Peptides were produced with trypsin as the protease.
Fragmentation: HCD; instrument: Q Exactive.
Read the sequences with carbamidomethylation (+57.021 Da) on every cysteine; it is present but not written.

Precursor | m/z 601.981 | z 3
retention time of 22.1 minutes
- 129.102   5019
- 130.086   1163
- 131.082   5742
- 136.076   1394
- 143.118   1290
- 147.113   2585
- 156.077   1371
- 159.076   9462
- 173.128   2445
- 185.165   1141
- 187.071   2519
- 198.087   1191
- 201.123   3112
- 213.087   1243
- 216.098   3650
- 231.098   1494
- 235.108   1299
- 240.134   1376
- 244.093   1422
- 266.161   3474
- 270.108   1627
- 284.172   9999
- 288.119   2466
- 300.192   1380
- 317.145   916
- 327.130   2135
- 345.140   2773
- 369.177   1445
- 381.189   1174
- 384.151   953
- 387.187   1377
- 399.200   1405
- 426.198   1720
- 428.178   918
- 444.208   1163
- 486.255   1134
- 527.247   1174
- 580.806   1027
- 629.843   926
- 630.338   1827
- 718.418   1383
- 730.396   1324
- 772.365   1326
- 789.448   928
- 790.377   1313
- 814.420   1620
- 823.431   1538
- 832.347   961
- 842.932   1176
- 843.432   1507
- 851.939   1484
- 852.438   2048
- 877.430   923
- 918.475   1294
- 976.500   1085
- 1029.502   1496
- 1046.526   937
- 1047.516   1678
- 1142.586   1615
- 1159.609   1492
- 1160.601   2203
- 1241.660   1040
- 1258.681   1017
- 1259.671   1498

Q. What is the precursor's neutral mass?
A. In daltons, 1802.921, from (m/z − 1.00728) × 3.

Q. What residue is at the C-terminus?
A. The residue is lysine (K).

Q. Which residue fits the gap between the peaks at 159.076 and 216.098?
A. Taking the difference yields 57.022, in agreement with glycine (G), residue mass 57.021.

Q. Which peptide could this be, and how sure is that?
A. TGGETVVIEKDLYN[+0.9840]HK
Confidence: strong, 90%
Alternatives: none

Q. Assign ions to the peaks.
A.
mz,ion
129.102,y1-H2O
130.086,y1-NH3
131.082,a2
136.076,immonium Y
147.113,y1
159.076,b2
173.128,internal-TV-CO
187.071,internal-GE
198.087,b3-H2O
201.123,internal-TV
213.087,internal-ET-H2O
216.098,b3
231.098,internal-ET
244.093,internal-GGE
266.161,y2-H2O
270.108,internal-GET-H2O
284.172,y2
288.119,internal-GET
300.192,internal-TVV
317.145,a4
327.130,b4-H2O
345.140,b4
381.189,y3-H2O
387.187,internal-GETV
399.200,y3
428.178,b5-H2O
486.255,internal-IEKD
527.247,b6-H2O
580.806,y9 2+
630.338,y10 2+
730.396,y12 2+
772.365,y6-H2O
790.377,y6
814.420,y14-H2O 2+
823.431,y14 2+
842.932,y15-H2O 2+
843.432,y15-NH3 2+
851.939,y15 2+
852.438,y15 2+ iso1
918.475,y7
1029.502,y8-H2O
1047.516,y8
1142.586,y9-H2O
1160.601,y9
1241.660,y10-H2O
1259.671,y10

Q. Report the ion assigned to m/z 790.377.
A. The signal at m/z 790.377 corresponds to y6, namely the last 6 residues (DLYNHK), charge 1+.

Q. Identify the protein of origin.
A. Acetate kinase (ackA, O52594, Acetivibrio thermocellus), residues 46 to 61.

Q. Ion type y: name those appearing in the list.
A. y1, y2, y3, y6, y7, y8, y9, y10, y12, y14 and y15.